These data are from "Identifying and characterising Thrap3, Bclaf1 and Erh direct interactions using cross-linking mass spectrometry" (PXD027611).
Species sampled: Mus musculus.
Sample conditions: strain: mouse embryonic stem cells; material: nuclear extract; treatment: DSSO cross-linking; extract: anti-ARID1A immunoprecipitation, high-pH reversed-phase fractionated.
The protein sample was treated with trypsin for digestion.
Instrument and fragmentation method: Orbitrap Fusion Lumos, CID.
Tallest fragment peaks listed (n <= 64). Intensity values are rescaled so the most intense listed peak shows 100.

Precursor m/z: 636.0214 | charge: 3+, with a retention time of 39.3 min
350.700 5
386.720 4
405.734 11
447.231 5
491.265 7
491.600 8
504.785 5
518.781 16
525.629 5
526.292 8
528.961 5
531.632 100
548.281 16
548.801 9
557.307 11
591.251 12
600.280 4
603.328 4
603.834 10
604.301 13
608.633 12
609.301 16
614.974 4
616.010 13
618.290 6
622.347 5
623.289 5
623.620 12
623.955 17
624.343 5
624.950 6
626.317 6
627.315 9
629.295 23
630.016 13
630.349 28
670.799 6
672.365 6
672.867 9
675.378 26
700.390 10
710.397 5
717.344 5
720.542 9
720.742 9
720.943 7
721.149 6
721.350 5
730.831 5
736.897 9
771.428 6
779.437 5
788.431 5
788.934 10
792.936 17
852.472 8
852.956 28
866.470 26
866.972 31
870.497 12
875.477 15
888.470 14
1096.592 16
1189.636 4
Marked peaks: 700.390 = y5+; 350.700 = y5++; 771.428 = y6+; 870.497 = y7+; 1096.592 = y9+; 548.801 = y9++; 675.378 = y11++; 531.632 = y13+++; 557.307 = b5+; 405.734 = b7++; 518.781 = b9++; 603.834 = b11++; 672.365 = b12++; 792.936 = b14++; 866.470 = b15++; 491.265 = y8-H2O++; 788.431 = y13-NH3++; 852.956 = y14-NH3++; 888.470 = y15-NH3++; 1189.636 = b11-NH3+; 630.016 = precursor-H2O+++; 630.349 = precursor-NH3+++; 672.867 = b12++ 13C; 866.972 = b15++ 13C
Possible identities:
#1 LAESRPRPEVAHQLFR | confident, 99%
Modified residues: none; Molecular formula: C84H136N28O23; Theoretical neutral mass: 1905.0333 Da; Precursor mass error: +4.7 ppm; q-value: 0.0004; From protein: Zinc finger and SCAN domain-containing protein 10 (Zscan10, Q3URR7); Precursor neutral mass: 1905.042 Da; Stretches of unproven order: L1-E3, S4-R5, P6-R7, P8-E9, Q13-L14